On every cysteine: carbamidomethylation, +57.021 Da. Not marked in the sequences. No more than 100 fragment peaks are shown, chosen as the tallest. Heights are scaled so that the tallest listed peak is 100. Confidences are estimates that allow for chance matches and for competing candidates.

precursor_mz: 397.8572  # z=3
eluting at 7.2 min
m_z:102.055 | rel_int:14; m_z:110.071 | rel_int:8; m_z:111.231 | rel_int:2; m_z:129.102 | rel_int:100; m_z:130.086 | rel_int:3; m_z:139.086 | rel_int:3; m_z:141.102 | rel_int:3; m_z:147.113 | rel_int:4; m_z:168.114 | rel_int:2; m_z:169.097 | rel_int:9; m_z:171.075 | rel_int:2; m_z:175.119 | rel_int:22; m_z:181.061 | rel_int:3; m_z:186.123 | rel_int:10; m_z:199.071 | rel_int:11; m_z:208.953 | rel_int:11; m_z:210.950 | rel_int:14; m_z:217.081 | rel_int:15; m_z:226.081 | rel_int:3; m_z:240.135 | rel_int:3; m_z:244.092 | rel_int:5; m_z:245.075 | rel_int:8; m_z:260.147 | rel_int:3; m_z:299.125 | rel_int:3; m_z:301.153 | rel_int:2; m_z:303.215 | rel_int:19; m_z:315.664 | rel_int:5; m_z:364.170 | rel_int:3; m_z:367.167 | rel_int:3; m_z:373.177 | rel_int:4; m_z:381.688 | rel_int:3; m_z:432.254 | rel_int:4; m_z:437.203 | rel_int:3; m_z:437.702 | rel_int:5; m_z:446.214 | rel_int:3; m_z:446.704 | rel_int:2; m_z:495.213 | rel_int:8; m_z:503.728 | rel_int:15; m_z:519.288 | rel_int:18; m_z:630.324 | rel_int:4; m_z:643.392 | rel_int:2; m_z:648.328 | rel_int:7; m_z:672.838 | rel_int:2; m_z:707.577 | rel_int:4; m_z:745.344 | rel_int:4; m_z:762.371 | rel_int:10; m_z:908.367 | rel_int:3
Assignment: GKN(+0.98)ENESEKR
Reliability: high, 99%
Formula: C46H78N16O21
Precursor error: -2.5 ppm
Residues whose order the peaks leave open: G1-K2
Annotated peaks:
175.119,y1
303.215,y2
519.288,y4
217.081,int. ES
503.728,y8++
102.055,imm. E
199.071,int. ES-H2O
186.123,b2
762.371,y6
169.097,b2-NH3
495.213,y8-NH3++
245.075,int. N(+0.98)E
648.328,y5
437.702,y7-NH3++
244.092,int. EN
315.664,y5-H2O++
432.254,y3
630.324,y5-H2O
373.177,y6-NH3++
745.344,y6-NH3
381.688,y6++
446.214,y7++
226.081,int. EN-H2O
260.147,y4++
437.203,y7-H2O++
301.153,b3
168.114,b2-H2O

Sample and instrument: The sample material stems from Homo sapiens. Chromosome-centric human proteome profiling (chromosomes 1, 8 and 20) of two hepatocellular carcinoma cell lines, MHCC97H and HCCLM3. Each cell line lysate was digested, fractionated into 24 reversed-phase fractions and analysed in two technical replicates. The technique used to fragment the peptides was HCD.